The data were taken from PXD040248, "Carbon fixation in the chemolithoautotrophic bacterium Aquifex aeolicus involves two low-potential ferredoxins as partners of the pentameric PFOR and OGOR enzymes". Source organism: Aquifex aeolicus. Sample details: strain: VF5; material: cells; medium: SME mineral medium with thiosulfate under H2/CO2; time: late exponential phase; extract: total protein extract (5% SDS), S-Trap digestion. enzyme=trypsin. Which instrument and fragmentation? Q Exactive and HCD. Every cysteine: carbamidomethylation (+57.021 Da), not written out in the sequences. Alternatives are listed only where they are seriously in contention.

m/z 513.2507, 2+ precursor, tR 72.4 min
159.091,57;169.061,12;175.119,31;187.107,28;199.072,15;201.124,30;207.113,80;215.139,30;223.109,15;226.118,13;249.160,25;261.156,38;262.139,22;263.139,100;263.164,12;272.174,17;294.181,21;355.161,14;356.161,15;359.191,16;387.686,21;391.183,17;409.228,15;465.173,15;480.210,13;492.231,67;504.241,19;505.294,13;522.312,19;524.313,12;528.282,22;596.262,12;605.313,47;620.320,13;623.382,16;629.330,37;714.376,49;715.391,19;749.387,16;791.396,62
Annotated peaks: 159.091: immonium W, 207.113: a2, 262.139: y2, 387.686: y6-NH3++, 391.183: y3, 492.231: y4, 504.241: p-H2O++, 605.313: y5, 791.396: y6
Candidate peptides:
1) AYWITEDK	0.99
Modified residues: none; Monoisotopic mass: 1024.4866 Da; Intensity explained: 36%; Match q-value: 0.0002; Protein match: Flagellar biosynthesis protein FlhA (flhA, O67265); Location: 448-455; Protein's organism: Aquifex aeolicus